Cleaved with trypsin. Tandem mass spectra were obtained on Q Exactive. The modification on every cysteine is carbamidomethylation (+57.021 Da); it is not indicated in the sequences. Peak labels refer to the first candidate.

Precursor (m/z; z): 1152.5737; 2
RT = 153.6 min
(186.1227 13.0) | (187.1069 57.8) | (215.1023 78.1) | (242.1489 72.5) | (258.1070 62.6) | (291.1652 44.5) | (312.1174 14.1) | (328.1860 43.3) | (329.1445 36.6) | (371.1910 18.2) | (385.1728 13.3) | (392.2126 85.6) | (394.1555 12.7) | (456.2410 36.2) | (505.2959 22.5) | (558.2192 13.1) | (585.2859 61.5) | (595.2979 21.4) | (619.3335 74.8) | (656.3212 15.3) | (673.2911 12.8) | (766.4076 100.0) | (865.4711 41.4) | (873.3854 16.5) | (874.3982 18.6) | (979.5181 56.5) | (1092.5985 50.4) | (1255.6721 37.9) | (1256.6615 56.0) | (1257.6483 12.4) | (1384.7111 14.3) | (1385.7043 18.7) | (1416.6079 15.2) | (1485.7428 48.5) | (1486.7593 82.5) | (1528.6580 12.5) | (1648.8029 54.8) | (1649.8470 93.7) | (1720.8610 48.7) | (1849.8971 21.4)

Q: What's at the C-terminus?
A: K = lysine.

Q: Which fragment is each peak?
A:
m/z 186.1227: y2-H2O
m/z 187.1069: a2
m/z 215.1023: b2
m/z 242.1489: int(LQ)
m/z 258.1070: int(QE)
m/z 291.1652: y3
m/z 328.1860: b3
m/z 329.1445: int(QEA)
m/z 371.1910: int(LQE)
m/z 392.2126: y4
m/z 456.2410: b4
m/z 505.2959: y5
m/z 585.2859: b5
m/z 619.3335: y6
m/z 656.3212: b6
m/z 766.4076: y7
m/z 865.4711: y8
m/z 979.5181: y9
m/z 1092.5985: y10
m/z 1255.6721: y11
m/z 1384.7111: y12
m/z 1385.7043: y12 M+1
m/z 1485.7428: y13
m/z 1648.8029: y14

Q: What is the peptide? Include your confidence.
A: DVLQEAYTEYLNVFNITSGK
Match probability: 99%

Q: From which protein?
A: Uncharacterized protein (MEDL_38907, A0A8S3T4K1), residues 197 to 216.

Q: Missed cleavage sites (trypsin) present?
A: No.

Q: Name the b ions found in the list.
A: b2, b3, b4, b5 and b6.